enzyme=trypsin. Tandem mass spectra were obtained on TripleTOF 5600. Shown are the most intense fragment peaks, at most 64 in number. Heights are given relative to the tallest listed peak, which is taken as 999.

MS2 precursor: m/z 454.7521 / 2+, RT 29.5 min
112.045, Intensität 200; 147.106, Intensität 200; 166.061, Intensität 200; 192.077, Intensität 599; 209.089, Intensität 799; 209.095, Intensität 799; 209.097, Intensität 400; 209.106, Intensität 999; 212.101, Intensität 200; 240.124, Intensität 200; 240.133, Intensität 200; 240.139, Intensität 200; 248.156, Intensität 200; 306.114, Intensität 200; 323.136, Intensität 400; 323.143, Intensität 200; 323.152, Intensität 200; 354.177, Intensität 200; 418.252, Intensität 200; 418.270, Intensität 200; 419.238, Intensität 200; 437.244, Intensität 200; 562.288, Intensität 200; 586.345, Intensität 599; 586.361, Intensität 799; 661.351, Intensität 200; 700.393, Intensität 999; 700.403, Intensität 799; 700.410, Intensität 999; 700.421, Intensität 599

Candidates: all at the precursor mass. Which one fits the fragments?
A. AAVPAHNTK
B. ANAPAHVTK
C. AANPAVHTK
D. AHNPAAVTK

Answer: D (AHNPAAVTK).

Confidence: 99%
Peak assignments: b2 at 209.11; y6 at 586.36; y7 at 700.40; b3-NH3 at 306.11; b3 at 323.14; NPAA internal at 354.18; y4 at 418.27; y8++ at 419.24; b6 at 562.29; b7 at 661.35